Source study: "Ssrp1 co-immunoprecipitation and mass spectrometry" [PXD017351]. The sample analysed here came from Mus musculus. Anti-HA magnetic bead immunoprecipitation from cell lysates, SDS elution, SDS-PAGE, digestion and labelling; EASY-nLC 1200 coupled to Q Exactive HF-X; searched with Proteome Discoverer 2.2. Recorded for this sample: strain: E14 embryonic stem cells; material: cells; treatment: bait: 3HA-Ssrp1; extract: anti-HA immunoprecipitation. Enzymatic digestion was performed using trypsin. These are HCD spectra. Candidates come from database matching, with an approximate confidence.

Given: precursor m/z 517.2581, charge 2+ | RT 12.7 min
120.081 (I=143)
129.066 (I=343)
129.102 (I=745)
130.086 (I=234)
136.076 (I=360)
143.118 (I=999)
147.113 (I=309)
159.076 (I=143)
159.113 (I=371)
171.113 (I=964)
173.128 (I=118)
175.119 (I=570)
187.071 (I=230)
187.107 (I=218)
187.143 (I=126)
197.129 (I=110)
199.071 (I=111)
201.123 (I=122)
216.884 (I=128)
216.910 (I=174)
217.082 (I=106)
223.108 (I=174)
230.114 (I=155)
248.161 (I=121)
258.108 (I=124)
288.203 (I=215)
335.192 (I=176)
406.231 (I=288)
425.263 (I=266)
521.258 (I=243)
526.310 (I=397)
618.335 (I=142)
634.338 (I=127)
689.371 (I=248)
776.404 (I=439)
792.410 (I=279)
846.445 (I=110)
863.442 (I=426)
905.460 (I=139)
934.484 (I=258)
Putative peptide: AGESYTHIR
ID confidence: 0.99
Calculated monoisotopic mass: 1032.4989 Da
Precursor error: +2.7 ppm
Matched intensity: 28%
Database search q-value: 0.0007
Protein: SH2 domain-containing protein 3C (Sh2d3c, Q9QZS8)
Position in protein: 269-277
Taxon: Mus musculus
Residues whose order the peaks leave open: A1-G2
Identified fragments:
* 129.066 = b2
* 136.076 = imm. Y
* 175.119 = y1
* 230.114 = a3
* 258.108 = b3
* 288.203 = y2
* 425.263 = y3
* 526.310 = y4
* 689.371 = y5
* 776.404 = y6